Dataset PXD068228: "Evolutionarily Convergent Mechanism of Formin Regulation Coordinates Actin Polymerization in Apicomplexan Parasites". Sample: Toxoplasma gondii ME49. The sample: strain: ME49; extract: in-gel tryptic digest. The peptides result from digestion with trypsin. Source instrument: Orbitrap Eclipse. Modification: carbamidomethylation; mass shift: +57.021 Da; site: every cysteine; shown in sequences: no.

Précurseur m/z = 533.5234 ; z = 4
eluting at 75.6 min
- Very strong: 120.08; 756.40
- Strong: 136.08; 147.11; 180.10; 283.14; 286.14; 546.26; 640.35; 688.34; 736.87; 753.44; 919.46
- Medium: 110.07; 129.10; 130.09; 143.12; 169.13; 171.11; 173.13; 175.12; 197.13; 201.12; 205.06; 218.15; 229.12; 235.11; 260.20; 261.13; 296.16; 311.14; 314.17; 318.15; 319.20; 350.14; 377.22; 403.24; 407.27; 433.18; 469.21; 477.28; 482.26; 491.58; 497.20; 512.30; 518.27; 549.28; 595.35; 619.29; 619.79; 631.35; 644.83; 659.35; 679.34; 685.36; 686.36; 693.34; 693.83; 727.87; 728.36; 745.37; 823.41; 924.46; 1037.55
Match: IM(ox)GLDLPSGGHLTHGFYTAK
P(correct): 99%
PTMs: oxidation on M2; Backbone bonds with an ion: 14 of 19; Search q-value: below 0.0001; Neutral mass: 2130.064 Da
Peak identities:
110.07,imm H
120.08,imm F
129.10,y1-H2O
130.09,y1-NH3
136.08,imm Y
143.12,GL-CO internal
147.11,y1
171.11,GL internal
197.13,b2-CH4SO
201.12,y2-NH3
205.06,M(ox)G internal
218.15,y2
229.12,LD internal
261.13,b2
283.14,FY-CO internal
286.14,GLD internal
311.14,FY internal
318.15,b3
319.20,y3
433.18,M(ox)GLD internal
469.21,GFYT internal
482.26,y4
491.58,y14³⁺
518.27,a5
546.26,b5
549.28,PSGGHL internal
595.35,b6-CH4SO
631.35,a6
644.83,y12²⁺
659.35,b6
679.34,y13-H2O²⁺
686.36,y6
688.34,y13²⁺
727.87,y14-H2O²⁺
728.36,y14-NH3²⁺
736.87,y14²⁺
756.40,b7
823.41,y7
924.46,y8
1037.55,y9